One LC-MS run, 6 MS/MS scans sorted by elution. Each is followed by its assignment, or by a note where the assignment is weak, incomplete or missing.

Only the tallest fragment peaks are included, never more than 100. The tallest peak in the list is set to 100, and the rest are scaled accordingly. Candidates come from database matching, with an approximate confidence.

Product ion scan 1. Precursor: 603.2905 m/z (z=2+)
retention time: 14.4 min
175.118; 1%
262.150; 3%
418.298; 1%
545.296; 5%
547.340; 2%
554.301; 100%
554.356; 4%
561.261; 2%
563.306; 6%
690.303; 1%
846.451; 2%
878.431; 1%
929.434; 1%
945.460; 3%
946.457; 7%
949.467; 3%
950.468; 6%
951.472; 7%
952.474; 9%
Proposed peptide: (+304.21)-LES(+79.97)TESR 65%; or (+304.21)-LEST(+79.97)ESR 30%
The fragments leave the site open.
Annotation for the leading candidate: 175.118 [y1] | 262.150 [y2] | 418.298 [b1] | 547.340 [b2] | 561.261 [y5-H3PO4] | 690.303 [y6-H3PO4] | 846.451 [b5-H3PO4] | 554.301 [parent-H3PO4++]

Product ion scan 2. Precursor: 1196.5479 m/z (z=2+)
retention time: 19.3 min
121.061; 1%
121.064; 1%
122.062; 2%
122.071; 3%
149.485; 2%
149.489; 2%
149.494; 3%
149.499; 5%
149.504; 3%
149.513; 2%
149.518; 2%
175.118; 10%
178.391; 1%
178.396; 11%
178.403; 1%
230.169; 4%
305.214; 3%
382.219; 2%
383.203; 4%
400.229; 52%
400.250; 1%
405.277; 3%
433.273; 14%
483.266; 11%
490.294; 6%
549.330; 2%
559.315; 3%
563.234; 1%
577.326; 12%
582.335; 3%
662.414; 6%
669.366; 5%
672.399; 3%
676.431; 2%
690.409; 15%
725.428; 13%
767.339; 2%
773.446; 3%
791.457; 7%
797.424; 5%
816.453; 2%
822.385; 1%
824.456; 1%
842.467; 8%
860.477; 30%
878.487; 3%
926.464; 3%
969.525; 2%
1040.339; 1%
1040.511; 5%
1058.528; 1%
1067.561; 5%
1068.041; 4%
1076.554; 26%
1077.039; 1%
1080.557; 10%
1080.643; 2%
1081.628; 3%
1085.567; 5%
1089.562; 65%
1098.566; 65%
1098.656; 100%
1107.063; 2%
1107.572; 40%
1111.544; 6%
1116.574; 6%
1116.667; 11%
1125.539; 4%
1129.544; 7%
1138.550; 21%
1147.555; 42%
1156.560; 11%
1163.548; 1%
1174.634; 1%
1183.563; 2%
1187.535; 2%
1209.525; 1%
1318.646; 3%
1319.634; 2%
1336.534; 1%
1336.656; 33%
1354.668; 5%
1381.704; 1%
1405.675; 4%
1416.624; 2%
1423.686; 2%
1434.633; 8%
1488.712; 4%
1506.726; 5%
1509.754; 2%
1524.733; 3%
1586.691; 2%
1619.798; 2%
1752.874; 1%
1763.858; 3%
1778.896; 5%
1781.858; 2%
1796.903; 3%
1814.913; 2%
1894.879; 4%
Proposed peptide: (+304.21)-QGSITS(+79.97)PQANEQSVT(+79.97)PQR 95%
Annotation: 175.118 [y1] | 400.229 [y3] | 767.339 [y6] | 1209.525 [y10] | 1434.633 [y12] | 433.273 [b1] | 490.294 [b2] | 577.326 [b3] | 690.409 [b4] | 791.457 [b5] | 1183.563 [b8] | 382.219 [y3-H2O] | 383.203 [y3-NH3] | 483.266 [y4-H3PO4] | 563.234 [y4-H2O] | 582.335 [y5-H3PO4] | 669.366 [y6-H3PO4] | 797.424 [y7-H3PO4] | 926.464 [y8-H3PO4] | 1040.511 [y9-H3PO4] | 1111.544 [y10-H3PO4] | 1336.656 [y12-H3PO4] | 1416.624 [y12-H2O] | 559.315 [b3-H2O] | 672.399 [b4-H2O] | 773.446 [b5-H2O] | 860.477 [b6-H3PO4] | 1894.879 [b15-H3PO4] | 405.277 [a1] | 549.330 [a3] | 662.414 [a4] | 1147.555 [parent-H3PO4++] | 1187.535 [parent-H2O++] | 305.214 [tag ion]

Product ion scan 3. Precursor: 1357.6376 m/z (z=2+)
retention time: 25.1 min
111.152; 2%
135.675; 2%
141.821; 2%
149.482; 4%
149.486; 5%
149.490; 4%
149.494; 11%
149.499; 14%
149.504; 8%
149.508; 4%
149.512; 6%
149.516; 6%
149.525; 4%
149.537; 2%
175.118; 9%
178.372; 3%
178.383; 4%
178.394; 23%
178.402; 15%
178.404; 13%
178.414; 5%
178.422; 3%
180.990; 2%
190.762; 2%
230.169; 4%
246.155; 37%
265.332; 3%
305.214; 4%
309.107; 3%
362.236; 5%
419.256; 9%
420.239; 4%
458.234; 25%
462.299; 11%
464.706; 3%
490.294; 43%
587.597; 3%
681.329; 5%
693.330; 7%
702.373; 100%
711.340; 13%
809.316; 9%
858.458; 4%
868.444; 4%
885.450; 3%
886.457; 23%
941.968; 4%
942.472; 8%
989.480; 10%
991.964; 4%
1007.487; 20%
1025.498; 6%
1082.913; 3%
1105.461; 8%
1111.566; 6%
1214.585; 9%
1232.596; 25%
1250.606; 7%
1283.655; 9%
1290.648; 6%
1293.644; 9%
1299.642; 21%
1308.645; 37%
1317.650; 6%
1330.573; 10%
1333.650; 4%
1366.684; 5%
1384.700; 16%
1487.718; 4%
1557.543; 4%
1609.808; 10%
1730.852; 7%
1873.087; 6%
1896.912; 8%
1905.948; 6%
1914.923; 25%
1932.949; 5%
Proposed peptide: (+304.21)-GGAPDPSPGATATPGAPAQPSS(+79.97)PDAR 90%; or (+304.21)-GGAPDPSPGATATPGAPAQPS(+79.97)SPDAR 10%
The fragments leave the site open.
Annotation for the leading candidate: 175.118 [y1] | 246.155 [y2] | 458.234 [y4] | 809.316 [y7] | 1105.461 [y10] | 1330.573 [y13] | 362.236 [b1] | 419.256 [b2] | 490.294 [b3] | 702.373 [b5] | 886.457 [b7] | 1111.566 [b10] | 1283.655 [b12] | 1384.700 [b13] | 1609.808 [b16] | 1905.948 [b19] | 711.340 [y7-H3PO4] | 1007.487 [y10-H3PO4] | 1232.596 [y13-H3PO4] | 1333.650 [y14-H3PO4] | 1730.852 [y19-H3PO4] | 1914.923 [y21-H3PO4] | 868.444 [b7-H2O] | 1366.684 [b13-H2O] | 462.299 [a3] | 858.458 [a7] | 1308.645 [parent-H3PO4++] | 305.214 [tag ion]

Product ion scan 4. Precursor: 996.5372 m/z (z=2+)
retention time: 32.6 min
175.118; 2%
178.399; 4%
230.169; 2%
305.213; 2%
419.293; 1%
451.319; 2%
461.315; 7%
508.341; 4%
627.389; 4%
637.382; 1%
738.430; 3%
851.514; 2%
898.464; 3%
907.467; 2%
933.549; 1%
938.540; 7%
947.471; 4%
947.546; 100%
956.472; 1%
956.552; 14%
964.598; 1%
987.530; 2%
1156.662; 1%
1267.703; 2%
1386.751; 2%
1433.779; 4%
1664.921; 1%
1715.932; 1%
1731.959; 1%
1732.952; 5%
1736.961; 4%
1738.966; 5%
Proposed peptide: (+304.21)-RPS(+79.97)SSEIITEGK(+304.21) 90%
Annotation: 451.319 [y1] | 508.341 [y2] | 637.382 [y3] | 738.430 [y4] | 851.514 [y5] | 964.598 [y6] | 1267.703 [y9] | 461.315 [b1] | 1433.779 [y11-H3PO4] | 627.389 [b3-H3PO4] | 1156.662 [b8-H3PO4] | 1386.751 [b10-H3PO4] | 947.546 [parent-H3PO4++] | 987.530 [parent-H2O++] | 305.213 [tag ion]

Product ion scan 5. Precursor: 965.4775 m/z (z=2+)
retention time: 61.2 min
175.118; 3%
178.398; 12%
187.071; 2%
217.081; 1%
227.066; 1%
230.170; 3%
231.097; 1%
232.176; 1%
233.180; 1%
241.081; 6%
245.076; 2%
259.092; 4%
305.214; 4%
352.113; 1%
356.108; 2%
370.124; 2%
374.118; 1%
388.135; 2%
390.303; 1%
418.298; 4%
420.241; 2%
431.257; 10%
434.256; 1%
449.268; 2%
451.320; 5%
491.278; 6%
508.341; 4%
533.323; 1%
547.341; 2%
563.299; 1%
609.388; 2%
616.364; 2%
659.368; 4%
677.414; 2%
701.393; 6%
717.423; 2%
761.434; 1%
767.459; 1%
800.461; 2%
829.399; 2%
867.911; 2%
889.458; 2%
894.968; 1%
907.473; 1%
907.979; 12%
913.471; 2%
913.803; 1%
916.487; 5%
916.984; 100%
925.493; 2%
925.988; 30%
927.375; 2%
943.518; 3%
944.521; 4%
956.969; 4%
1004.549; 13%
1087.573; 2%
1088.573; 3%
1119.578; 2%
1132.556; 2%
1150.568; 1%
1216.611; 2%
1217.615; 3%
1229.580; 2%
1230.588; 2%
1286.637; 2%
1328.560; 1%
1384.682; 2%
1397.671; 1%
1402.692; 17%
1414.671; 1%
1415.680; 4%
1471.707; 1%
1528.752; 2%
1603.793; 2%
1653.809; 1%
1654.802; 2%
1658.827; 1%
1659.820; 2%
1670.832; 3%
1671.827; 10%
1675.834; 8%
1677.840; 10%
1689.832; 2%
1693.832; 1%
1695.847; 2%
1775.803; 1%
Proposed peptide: (+304.21)-LES(+79.97)EGSPETLTNLR 80%; or (+304.21)-LESEGS(+79.97)PETLTNLR 5%
The fragments leave the site open.
Annotation for the leading candidate: 175.118 [y1] | 717.423 [y6] | 943.518 [y8] | 1087.573 [y10] | 1216.611 [y11] | 418.298 [b1] | 547.341 [b2] | 1414.671 [y13-H3PO4] | 616.364 [b3-H3PO4] | 889.458 [b6-H3PO4] | 390.303 [a1] | 916.487 [parent-H3PO4++] | 956.969 [parent-NH3++] | 305.214 [tag ion] | 944.521 [y8 isotope]

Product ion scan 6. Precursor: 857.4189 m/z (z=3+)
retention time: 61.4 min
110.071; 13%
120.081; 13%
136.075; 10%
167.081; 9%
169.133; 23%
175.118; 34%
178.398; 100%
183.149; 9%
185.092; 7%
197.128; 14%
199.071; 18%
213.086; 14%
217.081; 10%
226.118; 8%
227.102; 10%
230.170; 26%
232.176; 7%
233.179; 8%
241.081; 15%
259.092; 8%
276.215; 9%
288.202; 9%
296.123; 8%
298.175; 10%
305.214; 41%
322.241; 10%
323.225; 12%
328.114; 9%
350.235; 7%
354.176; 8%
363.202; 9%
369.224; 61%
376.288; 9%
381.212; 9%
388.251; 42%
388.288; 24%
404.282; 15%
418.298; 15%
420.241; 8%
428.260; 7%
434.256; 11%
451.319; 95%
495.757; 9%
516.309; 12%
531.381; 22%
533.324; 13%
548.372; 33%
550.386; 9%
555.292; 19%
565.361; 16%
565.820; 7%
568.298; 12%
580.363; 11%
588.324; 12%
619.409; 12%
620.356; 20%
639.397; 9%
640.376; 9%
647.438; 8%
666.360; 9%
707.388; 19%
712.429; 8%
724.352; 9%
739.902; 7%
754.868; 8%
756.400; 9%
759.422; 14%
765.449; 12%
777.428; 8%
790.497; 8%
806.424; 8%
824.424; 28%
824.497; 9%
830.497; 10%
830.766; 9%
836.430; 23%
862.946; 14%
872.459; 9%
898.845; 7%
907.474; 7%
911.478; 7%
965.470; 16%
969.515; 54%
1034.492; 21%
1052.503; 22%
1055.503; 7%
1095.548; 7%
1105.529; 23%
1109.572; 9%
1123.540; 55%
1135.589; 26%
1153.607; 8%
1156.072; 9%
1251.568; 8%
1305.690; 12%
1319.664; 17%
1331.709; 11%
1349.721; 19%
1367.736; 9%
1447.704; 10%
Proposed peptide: (+304.21)-VESSEESAPVTT(+79.97)PTMASIPPR 85%; or (+304.21)-VESSEESAPVT(+79.97)TPTMASIPPR 10%
The fragments leave the site open.
Annotation for the leading candidate: 175.118 [y1] | 369.224 [y3] | 640.376 [y6] | 872.459 [y8] | 969.515 [y9] | 1251.568 [y11] | 1447.704 [y13] | 724.352 [y13++] | 404.282 [b1] | 533.324 [b2] | 620.356 [b3] | 707.388 [b4] | 836.430 [b5] | 965.470 [b6] | 1052.503 [b7] | 1123.540 [b8] | 1319.664 [b10] | 1153.607 [y11-H3PO4] | 1349.721 [y13-H3PO4] | 1034.492 [b7-H2O] | 1105.529 [b8-H2O] | 376.288 [a1] | 1095.548 [a8] | 298.175 [PVT internal] | 305.214 [tag ion]

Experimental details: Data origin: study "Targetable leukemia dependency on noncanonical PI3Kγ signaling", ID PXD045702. Sampled organism(s): Homo sapiens. Sample conditions: extract: phosphopeptide enrichment (Fe-NTA). Proteins were proteolysed with trypsin. Spectra from Orbitrap Fusion Lumos, fragmentation method HCD.